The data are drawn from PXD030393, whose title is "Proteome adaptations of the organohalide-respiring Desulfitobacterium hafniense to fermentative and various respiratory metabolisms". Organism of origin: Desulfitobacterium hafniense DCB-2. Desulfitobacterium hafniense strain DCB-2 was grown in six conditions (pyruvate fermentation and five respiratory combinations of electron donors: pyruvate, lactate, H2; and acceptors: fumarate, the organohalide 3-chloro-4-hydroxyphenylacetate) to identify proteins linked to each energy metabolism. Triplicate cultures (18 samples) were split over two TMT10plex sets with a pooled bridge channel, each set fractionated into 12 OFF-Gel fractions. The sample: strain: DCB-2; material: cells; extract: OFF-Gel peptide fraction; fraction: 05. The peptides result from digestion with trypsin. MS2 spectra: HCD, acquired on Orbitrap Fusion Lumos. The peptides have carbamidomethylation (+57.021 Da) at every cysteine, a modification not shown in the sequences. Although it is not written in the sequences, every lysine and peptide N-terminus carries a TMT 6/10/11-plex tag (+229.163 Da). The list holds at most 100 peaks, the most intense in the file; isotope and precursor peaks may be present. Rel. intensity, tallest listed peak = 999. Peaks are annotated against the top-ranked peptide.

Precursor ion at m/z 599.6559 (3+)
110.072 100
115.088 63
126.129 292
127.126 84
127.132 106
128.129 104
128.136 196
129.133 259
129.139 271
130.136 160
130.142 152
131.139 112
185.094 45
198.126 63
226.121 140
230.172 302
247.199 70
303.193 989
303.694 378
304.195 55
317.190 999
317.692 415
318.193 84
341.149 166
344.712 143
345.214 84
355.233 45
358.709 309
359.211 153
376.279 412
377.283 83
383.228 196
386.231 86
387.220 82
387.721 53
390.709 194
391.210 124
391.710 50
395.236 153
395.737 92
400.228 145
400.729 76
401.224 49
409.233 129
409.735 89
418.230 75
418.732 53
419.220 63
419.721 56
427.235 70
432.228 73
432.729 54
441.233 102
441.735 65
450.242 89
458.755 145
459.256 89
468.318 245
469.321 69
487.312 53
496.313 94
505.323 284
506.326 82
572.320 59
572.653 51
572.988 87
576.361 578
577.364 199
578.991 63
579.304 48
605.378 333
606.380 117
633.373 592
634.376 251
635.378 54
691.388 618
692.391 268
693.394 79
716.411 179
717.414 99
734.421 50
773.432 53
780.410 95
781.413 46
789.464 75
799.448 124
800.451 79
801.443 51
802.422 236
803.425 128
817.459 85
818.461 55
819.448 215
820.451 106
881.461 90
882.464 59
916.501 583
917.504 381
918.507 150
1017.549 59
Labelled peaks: 376.279 y1; 505.323 y2; 576.361 y3; 691.388 y4; 819.448 y5; 916.501 y6; 458.755 y6++; 1017.549 y7; 383.228 b1; 496.313 b2; 633.373 b3; 317.190 b3++; 780.410 b4; 390.709 b4++; 881.461 b5; 441.233 b5++; 487.312 y2-H2O; 801.443 y5-H2O; 802.422 y5-NH3; 401.224 y5-H2O++; 450.242 y6-NH3++; 716.411 b4-CH4SO; 817.459 b5-CH4SO; 432.228 b5-H2O++; 355.233 a1; 468.318 a2; 605.378 a3; 198.126 PQ-CO internal; 226.121 PQ internal; 341.149 PQD internal; 110.072 immonium H; 230.172 whole tag; 126.129 reporter; 127.126 reporter; 127.132 reporter; 128.129 reporter; 128.136 reporter; 129.133 reporter; 129.139 reporter; 130.136 reporter; 130.142 reporter; 131.139 reporter; 317.692 b3++ 13C; 318.193 b3++ 13C2; 377.283 y1 13C; 391.210 b4++ 13C; 391.710 b4++ 13C2; 432.729 b5-H2O++ 13C; 441.735 b5++ 13C; 459.256 y6++ 13C; 469.321 a2 13C; 506.326 y2 13C; 577.364 y3 13C; 606.380 a3 13C; 634.376 b3 13C; 635.378 b3 13C2; 692.391 y4 13C; 693.394 y4 13C2; 717.414 b4-CH4SO 13C; 781.413 b4 13C; 803.425 y5-NH3 13C; 818.461 b5-CH4SO 13C; 820.451 y5 13C; 882.464 b5 13C; 917.504 y6 13C; 918.507 y6 13C2
Candidate: H[+15.9949]IHM[+15.9949]TPQDAEK
Estimated confidence: 0.90
Lower-ranked matches: -
PTMs: oxidation on H1 and oxidation on M4
Molecular formula: C71[13C]8H127N19[15N]2O24S
Theoretical neutral mass: 1795.9293 Da
Mass error: +9.2 ppm
Share of listed intensity explained: 75%
Bond coverage: 10 of 10
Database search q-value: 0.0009
Source protein: Phosphate propanoyltransferase (Dhaf_4034, B8FT28)
Taxon: Desulfitobacterium hafniense
Observed mass: 1795.946 Da
Order not shown by the fragments: none